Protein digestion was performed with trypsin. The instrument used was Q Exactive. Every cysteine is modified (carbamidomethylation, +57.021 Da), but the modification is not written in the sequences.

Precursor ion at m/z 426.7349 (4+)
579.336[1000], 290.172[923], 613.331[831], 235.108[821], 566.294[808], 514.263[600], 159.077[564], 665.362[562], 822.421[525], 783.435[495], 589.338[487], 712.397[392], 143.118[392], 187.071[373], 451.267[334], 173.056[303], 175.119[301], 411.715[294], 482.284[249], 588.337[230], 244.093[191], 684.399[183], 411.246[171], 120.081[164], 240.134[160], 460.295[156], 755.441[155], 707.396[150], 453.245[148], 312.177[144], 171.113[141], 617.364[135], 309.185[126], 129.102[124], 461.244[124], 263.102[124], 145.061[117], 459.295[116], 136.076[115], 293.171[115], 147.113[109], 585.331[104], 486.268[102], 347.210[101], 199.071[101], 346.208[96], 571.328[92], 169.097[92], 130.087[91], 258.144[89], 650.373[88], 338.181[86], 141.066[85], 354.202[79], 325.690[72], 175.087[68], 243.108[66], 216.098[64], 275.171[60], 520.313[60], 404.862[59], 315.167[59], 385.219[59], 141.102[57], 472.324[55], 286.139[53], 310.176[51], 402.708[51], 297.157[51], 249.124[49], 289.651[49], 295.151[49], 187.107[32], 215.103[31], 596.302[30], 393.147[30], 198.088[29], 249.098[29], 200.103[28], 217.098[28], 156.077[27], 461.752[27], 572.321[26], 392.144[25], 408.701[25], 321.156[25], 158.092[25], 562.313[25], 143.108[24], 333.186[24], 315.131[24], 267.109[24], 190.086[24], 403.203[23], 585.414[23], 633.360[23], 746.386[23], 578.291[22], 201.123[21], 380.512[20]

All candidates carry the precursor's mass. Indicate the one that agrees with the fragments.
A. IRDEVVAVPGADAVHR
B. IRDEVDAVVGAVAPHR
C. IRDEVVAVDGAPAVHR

Option C. Matching b and y ions: 12 for A, 11 for B and 18 for C.

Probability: 99%
Peaks accounted for:
- AP-CO internal, 141.102
- VA-CO internal, 143.118
- DG-CO internal, 145.061
- y1-NH3+, 158.092
- AP internal, 169.097
- VA internal, 171.113
- DG internal, 173.056
- y1+, 175.119
- VD-CO internal, 187.107
- VD internal, 215.103
- APA internal, 240.134
- DGA internal, 244.093
- b4-NH3++, 249.124
- AVD internal, 286.139
- y5++, 290.172
- y2-NH3+, 295.151
- GAPA internal, 297.157
- y2+, 312.177
- y6++, 325.690
- y7++, 354.202
- b3+, 385.219
- y8-H2O++, 402.708
- y8-NH3++, 403.203
- y3+, 411.246
- y8++, 411.715
- y9++, 461.244
- y4+, 482.284
- a4+, 486.268
- b4+, 514.263
- y5-NH3+, 562.313
- y5+, 579.336
- a5+, 585.331
- b5-NH3+, 596.302
- b5+, 613.331
- y6+, 650.373
- a6+, 684.399
- y7+, 707.396
- b6+, 712.397
- a7+, 755.441
- b7+, 783.435
- y8+, 822.421